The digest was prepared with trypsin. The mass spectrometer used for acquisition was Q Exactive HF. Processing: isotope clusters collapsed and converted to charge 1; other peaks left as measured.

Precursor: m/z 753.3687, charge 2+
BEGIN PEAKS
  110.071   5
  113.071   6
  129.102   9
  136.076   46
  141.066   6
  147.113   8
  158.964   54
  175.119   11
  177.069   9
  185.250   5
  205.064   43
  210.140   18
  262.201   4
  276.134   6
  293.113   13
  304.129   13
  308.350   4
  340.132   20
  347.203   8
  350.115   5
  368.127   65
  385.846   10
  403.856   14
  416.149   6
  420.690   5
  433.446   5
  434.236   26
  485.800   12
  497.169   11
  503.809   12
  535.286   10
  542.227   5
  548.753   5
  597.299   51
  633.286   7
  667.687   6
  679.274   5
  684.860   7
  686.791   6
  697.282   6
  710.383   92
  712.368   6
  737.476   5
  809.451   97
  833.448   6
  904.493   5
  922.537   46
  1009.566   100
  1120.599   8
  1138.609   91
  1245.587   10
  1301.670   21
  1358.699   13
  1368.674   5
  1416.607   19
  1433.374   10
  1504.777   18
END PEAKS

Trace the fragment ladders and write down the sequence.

Charge 2+ and m/z 753.3687 put the neutral mass of the precursor at 1504.723 Da.

With water plus a proton (19.018) as the starting point, the y ladder from the C-terminus reads:
y1 175.119: +156.101 = R
y3 347.203: +172.084 = a mass that would fit A + T
y4 434.236: +87.033 = S
y5 597.299: +163.063 = Y
y6 710.383: +113.084 = L/I
y7 809.451: +99.068 = V
y8 922.537: +113.086 = L/I
y9 1009.566: +87.029 = S
y10 1138.609: +129.043 = E
y11 1301.670: +163.061 = Y
y12 1358.699: +57.029 = G
Step from the final y ion to the whole peptide (MH+): 147.03 = M(+15.99)

Beginning at a proton (1.007), read the b ions from the N-terminus:
b2 205.064: +204.057 = a mass that would fit G + M(+15.99)
b3 368.127: +163.063 = Y
b4 497.169: +129.042 = E
b6 697.282: +200.113 = a mass that would fit L/I + S, or T + V

Putting the steps together: M[Oxidation]GYESLVLYS[172.084]R. This is not a full sequence. Leu and Ile weigh the same, so both are written L.

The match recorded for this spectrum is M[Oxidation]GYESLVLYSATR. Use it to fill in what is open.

The gap of 172.084 is AT, calculated 172.085.
Total: 1504.723 Da calculated, 1504.723 Da from the precursor.

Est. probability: 0.99
Fragment ions: 175.119 y(1) | 347.203 y(3) | 434.236 y(4) | 597.299 y(5) | 710.383 y(6) | 809.451 y(7) | 922.537 y(8) | 1009.566 y(9) | 1138.609 y(10) | 1301.670 y(11) | 1358.699 y(12) | 205.064 b(2) | 368.127 b(3) | 497.169 b(4) | 697.282 b(6) | 1120.599 y(10)-H2O | 141.066 b(2)-CH4SO | 304.129 b(3)-CH4SO | 350.115 b(3)-H2O | 633.286 b(6)-CH4SO | 679.274 b(6)-H2O | 177.069 a(2) | 340.132 a(3) | 293.113 internal YE | 136.076 imm. Y